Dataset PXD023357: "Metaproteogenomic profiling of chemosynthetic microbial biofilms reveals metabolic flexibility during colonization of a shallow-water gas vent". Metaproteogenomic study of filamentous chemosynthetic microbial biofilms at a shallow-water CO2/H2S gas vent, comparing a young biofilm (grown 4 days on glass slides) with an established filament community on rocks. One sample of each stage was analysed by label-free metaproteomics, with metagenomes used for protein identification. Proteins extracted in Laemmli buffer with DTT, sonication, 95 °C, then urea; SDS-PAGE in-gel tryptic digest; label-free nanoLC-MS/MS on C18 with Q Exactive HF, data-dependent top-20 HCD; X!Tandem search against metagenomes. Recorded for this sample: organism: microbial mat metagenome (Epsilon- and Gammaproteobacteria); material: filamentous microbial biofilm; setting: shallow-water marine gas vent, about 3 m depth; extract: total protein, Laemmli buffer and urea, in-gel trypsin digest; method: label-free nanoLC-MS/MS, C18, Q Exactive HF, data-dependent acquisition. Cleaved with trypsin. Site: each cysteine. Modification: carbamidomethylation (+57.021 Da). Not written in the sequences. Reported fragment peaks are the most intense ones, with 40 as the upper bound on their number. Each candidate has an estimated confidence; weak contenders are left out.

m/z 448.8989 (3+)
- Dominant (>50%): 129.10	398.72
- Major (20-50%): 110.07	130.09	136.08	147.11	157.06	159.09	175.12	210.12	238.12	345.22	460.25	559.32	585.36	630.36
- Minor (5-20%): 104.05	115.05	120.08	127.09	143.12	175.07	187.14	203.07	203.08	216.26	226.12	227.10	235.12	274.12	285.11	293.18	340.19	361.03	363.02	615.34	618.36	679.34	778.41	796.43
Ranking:
1. MDKEAANPELVK | 60%
Measured neutral mass: 1343.675 Da
Assignments: 129.10 (y1-H2O) | 147.11 (y1) | 585.36 (y5) | 130.09 (y1-NH3) | 104.05 (imm. M) | 293.18 (y5++)